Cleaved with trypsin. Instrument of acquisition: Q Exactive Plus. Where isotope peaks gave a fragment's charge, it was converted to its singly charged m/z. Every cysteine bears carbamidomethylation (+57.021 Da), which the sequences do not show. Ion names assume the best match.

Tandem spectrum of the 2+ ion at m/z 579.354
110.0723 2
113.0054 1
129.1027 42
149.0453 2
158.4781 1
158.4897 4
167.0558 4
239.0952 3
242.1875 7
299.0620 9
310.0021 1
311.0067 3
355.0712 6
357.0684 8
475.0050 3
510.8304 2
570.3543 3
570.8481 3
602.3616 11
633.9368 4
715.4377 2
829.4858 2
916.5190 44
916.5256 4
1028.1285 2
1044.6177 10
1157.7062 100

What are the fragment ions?
1157.71	parent
916.52	y8
129.10	y1-H2O
602.36	y5
1044.62	y9
242.19	b2
570.85	parent-NH3²⁺
570.35	parent-H2O²⁺
829.49	y7
715.44	y6

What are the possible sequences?
1. IKSNITPTRK (prob. 99%)

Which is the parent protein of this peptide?
Acetyl-coenzyme A carboxylase carboxyl transferase subunit beta (accD, P0A9Q6), residues 7 to 16.